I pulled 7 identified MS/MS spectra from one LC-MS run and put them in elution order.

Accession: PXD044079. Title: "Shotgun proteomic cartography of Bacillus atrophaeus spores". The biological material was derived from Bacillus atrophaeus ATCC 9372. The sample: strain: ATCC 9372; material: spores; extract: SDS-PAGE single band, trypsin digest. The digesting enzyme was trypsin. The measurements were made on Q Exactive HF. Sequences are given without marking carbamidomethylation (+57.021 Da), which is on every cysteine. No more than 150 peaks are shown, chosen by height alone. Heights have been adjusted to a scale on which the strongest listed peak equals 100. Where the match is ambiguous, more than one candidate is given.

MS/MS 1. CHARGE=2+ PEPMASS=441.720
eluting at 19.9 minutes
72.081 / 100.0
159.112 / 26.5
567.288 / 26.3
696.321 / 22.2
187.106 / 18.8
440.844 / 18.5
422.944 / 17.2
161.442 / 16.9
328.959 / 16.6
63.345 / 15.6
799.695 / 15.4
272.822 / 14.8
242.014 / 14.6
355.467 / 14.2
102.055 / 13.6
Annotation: V immonium = 72.081 | E immonium = 102.055 | a_2 = 159.112 | b_2 = 187.106 | y_5 = 567.288 | y_6 = 696.321
Peptide: VSEGTAYR, strong, 90%
Share of listed intensity explained: 59%
Source protein: Transcriptional regulator (BATR1942_12430, A0ABM5M010)

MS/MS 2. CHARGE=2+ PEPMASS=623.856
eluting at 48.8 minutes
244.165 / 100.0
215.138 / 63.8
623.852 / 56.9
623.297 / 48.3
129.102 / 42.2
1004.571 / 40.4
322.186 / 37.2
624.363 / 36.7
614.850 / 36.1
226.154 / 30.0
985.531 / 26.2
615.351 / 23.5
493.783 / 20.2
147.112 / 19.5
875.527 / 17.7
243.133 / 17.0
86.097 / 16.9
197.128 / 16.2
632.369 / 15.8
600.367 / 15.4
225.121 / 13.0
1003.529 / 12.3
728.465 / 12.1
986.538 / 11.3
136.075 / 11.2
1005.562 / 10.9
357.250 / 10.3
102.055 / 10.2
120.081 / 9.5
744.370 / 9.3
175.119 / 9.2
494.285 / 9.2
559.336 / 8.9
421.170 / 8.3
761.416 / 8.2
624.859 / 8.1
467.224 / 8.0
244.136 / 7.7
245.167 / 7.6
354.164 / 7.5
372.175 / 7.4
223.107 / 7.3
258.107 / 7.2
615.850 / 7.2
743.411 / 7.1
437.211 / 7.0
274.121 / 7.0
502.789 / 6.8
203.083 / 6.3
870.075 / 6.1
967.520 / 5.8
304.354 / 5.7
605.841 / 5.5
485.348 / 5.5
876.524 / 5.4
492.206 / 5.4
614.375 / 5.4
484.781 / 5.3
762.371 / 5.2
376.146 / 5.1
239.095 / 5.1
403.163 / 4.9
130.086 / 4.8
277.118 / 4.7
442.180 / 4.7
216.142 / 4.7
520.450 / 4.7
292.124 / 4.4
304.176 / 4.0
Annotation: L/I immonium = 86.097 | a_1 = 102.055 | F immonium = 120.081 | y_1-H2O = 129.102 | y_1-NH3 = 130.086 | y_1 = 147.112 | a_2 = 215.138 | a_2 13C = 216.142 | b_2-H2O = 225.121 | y_2-H2O = 226.154 | b_2 = 243.133 | y_2 = 244.165 | y_2 13C = 245.167 | internal-EF = 277.118 | b_3-H2O = 354.164 | y_3 = 357.250 | b_3 = 372.175 | y_4 = 485.348 | y_8-H2O++ = 493.783 | y_8-H2O++ 13C = 494.285 | y_8++ = 502.789 | y_9++ = 559.336 | y_5 = 600.367 | parent-H2O++ = 614.850 | parent-H2O++ 13C = 615.351 | parent-H2O++ 13C2 = 615.850 | parent++ = 623.852 | y_6 = 728.465 | b_6 = 762.371 | y_7 = 875.527 | y_7 13C = 876.524 | b_8-H2O = 985.531 | b_8-H2O 13C = 986.538 | b_8 = 1003.529 | y_8 = 1004.571
Peptide: EIEFKDKLPK, very strong, 99%
Share of listed intensity explained: 66%
Source protein: acetate--CoA ligase (BATR1942_12650, A0ABM5M020)

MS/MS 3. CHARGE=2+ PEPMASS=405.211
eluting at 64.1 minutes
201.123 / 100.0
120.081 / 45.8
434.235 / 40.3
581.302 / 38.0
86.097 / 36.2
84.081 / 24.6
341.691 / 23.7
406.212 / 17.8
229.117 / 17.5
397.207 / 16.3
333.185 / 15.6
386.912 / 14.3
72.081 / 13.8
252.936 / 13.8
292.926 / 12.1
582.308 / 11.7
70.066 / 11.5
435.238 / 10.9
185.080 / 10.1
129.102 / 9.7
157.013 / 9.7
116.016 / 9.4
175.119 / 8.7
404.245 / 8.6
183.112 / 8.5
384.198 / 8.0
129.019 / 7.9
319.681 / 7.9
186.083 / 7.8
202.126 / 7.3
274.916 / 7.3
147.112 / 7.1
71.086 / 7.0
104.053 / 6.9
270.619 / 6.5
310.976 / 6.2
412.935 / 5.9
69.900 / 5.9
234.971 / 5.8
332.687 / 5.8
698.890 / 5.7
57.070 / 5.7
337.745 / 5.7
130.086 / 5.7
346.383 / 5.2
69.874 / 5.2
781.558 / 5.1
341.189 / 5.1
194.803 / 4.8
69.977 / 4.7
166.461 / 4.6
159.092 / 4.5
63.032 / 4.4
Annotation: L/I immonium = 86.097 | F immonium = 120.081 | y_1 = 175.119 | a_2 = 201.123 | a_2 13C = 202.126 | b_2 = 229.117 | y_3 = 333.185 | y_4 = 434.235 | y_4 13C = 435.238 | y_5 = 581.302 | y_5 13C = 582.308
Peptide: DLFTTGR, very strong, 98%
Share of listed intensity explained: 48%
Source protein: Aminopyrimidine aminohydrolase (BATR1942_03470, A0ABM5LUY6)

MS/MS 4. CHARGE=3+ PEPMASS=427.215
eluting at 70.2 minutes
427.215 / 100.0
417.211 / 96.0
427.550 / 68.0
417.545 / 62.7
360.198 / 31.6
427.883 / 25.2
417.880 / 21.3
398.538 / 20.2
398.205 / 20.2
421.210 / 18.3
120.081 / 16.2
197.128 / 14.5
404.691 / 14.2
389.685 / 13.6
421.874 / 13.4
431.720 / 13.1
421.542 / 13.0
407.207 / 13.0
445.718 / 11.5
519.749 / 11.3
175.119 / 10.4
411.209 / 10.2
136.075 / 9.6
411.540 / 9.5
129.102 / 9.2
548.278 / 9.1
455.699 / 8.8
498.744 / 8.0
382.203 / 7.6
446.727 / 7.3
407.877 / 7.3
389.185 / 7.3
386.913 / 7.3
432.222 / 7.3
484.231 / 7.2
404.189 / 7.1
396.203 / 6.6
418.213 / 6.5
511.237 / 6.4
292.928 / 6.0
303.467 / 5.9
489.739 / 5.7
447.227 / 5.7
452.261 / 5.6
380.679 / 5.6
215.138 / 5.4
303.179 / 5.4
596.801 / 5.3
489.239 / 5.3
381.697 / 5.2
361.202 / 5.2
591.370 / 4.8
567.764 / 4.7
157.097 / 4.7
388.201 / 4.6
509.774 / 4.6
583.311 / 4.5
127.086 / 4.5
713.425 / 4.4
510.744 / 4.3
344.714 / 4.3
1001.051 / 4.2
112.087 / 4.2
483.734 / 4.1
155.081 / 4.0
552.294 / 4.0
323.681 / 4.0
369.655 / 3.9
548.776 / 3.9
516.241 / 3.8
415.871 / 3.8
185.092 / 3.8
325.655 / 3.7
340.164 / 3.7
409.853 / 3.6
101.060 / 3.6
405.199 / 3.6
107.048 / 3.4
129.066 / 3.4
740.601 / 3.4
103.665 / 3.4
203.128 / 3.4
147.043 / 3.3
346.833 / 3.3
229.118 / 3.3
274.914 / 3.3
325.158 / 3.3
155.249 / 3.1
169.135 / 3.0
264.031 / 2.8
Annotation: R-NH3 immonium = 112.087 | y_1 = 175.119 | b_2-H2O = 197.128 | b_2 = 215.138 | y_2 = 303.179 | parent-H2O+++ = 421.210 | parent-H2O+++ 13C = 421.542 | parent-H2O+++ 13C2 = 421.874 | parent+++ = 427.215 | parent+++ 13C = 427.550 | parent+++ 13C2 = 427.883
Peptide: TIAM[+15.9949]ASTDGIQR, strong, 85%
Share of listed intensity explained: 29%
Source protein: ATP synthase subunit beta (atpD, A0ABM5M1Y4)

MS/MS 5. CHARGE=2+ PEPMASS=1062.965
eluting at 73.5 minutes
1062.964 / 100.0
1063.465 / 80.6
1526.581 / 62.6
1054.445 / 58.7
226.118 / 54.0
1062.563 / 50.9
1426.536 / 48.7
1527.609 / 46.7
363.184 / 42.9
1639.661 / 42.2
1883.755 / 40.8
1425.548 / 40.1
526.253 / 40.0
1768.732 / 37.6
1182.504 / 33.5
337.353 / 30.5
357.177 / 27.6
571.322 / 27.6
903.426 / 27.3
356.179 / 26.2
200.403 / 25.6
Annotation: b_2-NH3 = 226.118 | internal-NEL = 357.177 | y_3 = 363.184 | y_4 = 526.253 | y_7 = 903.426 | parent-NH3++ = 1054.445 | parent++ = 1062.964 | parent++ 13C = 1063.465 | y_11 = 1425.548 | y_12 = 1526.581 | y_13 = 1639.661 | y_14 = 1768.732
Peptide: NKNELTDEDYETFYSEK, strong, 90%
Share of listed intensity explained: 65%
Source protein: Chaperone protein HtpG (htpG, A0ABN3ZK14)

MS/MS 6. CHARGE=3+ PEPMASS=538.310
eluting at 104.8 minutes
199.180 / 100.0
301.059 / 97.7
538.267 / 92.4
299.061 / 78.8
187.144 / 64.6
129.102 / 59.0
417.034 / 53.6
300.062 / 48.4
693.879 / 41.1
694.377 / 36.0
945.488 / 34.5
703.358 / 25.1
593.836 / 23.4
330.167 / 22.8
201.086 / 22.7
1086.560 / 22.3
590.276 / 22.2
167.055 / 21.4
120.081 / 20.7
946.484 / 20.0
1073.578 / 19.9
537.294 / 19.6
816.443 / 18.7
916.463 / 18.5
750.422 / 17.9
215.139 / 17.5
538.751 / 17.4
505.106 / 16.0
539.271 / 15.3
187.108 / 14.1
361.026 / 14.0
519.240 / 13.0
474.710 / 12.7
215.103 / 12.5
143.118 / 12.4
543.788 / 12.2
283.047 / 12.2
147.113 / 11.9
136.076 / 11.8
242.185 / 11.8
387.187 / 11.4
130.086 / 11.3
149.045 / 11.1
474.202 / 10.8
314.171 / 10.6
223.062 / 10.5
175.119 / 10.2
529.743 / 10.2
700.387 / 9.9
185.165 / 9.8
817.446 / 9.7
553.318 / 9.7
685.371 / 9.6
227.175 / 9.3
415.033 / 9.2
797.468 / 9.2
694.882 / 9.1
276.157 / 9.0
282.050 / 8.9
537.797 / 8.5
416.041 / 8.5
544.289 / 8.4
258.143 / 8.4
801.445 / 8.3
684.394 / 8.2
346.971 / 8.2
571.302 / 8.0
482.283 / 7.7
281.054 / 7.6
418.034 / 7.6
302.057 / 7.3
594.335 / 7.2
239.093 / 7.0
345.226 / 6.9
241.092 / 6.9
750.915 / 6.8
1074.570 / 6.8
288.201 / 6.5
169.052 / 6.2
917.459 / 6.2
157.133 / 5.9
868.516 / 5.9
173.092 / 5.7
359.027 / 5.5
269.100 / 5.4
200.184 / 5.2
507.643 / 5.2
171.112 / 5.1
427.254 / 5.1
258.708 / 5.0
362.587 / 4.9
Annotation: y_1-H2O = 129.102 | y_1-NH3 = 130.086 | y_1 = 147.113 | a_2 = 199.180 | a_2 13C = 200.184 | b_2 = 227.175 | y_2-H2O = 258.143 | y_2 = 276.157 | internal-IAE = 314.171 | y_3-H2O = 387.187 | b_4 = 427.254 | y_4 = 519.240 | y_5 = 590.276 | y_10++ = 593.836 | y_10++ 13C = 594.335 | y_12-NH3++ = 685.371 | y_12++ = 693.879 | y_12++ 13C = 694.377 | y_12++ 13C2 = 694.882 | y_6 = 703.358 | y_13++ = 750.422 | b_7 = 797.468 | y_7 = 816.443 | y_7 13C = 817.446 | y_8 = 945.488 | y_8 13C = 946.484 | y_9 = 1073.578
Peptide: LIAELKEILANEEK, very strong, 99%
Share of listed intensity explained: 35%
Source protein: DNA gyrase subunit A (gyrA, A0ABM5M3A3)
Probably mixed in: TLDVVGLDTFAHVAR, 3+, precursor 538.63. Ions: y_1 = 175.119 | b_2 = 215.139 | b_3 = 330.167 | y_3 = 345.226 | y_4 = 482.283 | y_5 = 553.318 | y_6 = 700.387 | y_8 = 916.463 | y_10 = 1086.560

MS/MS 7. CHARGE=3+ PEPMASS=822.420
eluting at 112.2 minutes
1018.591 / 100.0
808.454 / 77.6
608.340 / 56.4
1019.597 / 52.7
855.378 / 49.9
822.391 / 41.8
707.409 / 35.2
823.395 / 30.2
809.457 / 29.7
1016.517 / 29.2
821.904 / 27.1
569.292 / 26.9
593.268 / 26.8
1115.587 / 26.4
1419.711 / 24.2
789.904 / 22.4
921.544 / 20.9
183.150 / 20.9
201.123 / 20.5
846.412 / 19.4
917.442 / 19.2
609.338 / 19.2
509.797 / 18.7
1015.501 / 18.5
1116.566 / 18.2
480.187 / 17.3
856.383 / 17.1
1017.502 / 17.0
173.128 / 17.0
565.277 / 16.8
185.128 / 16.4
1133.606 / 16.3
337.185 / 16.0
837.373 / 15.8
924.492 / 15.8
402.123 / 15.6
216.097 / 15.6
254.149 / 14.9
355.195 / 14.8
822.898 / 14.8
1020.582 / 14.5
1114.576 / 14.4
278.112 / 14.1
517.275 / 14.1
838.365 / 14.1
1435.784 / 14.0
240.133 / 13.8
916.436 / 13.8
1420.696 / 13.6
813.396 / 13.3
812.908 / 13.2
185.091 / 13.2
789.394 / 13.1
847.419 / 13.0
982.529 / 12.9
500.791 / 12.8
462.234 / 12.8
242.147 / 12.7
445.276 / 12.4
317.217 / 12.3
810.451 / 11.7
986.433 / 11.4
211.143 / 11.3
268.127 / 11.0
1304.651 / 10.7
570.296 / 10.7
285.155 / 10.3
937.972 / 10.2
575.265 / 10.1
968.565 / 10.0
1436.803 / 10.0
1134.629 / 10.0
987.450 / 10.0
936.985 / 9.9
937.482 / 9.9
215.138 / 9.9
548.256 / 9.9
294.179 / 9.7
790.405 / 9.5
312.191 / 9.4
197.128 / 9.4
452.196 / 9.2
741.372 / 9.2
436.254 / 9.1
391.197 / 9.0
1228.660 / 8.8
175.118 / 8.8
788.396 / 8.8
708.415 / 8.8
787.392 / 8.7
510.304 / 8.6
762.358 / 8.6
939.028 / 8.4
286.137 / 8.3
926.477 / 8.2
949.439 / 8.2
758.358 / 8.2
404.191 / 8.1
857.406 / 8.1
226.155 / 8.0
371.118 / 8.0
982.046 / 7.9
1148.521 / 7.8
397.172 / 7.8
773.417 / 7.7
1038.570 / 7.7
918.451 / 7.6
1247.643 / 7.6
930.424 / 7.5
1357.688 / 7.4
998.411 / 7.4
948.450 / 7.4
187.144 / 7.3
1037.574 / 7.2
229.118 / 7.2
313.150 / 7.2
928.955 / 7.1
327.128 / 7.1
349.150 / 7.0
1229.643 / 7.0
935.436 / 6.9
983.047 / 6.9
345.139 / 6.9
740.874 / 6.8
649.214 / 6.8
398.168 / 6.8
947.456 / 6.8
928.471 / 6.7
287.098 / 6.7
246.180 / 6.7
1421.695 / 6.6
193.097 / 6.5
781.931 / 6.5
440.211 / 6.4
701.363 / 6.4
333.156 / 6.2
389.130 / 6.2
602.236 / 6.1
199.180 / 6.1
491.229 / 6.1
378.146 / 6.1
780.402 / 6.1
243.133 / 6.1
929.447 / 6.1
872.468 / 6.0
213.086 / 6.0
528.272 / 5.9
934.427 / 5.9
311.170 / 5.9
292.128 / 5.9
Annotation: b_2 = 185.128 | b_3 = 242.147 | y_2 = 246.180 | internal-PGV = 254.149 | internal-GYG = 278.112 | internal-DGN = 287.098 | internal-PLT-H2O = 294.179 | internal-PLT = 312.191 | y_3 = 317.217 | internal-NDP = 327.128 | internal-PGVT = 355.195 | internal-VYQ = 391.197 | internal-DGND = 402.123 | internal-NDPL = 440.211 | y_4 = 445.276 | b_5 = 462.234 | y_9-H2O++ = 500.791 | y_9++ = 509.797 | y_9++ 13C = 510.304 | a_6 = 565.277 | internal-PGVTVD = 569.292 | internal-PGVTVD 13C = 570.296 | b_6-H2O = 575.265 | b_6 = 593.268 | y_5 = 608.340 | y_5 13C = 609.338 | y_13-H2O++ = 701.363 | y_6 = 707.409 | y_6 13C = 708.415 | y_7 = 808.454 | y_7 13C = 809.457 | b_9 = 846.412 | b_9 13C = 847.419 | y_8 = 921.544 | y_18-NH3++ = 928.471 | y_18++ = 936.985 | y_18++ 13C = 937.482 | b_10 = 947.456 | y_9 = 1018.591 | y_9 13C = 1019.597 | y_10 = 1133.606 | y_11-H2O = 1229.643 | y_11 = 1247.643 | y_13 = 1419.711
Peptide: AIGYGMPGVTVDGNDPLTVYQAVK, very strong, 99%
Share of listed intensity explained: 41%
Source protein: 2-oxoisovalerate dehydrogenase subunit alpha (BATR1942_10330, A0ABM5LYH4)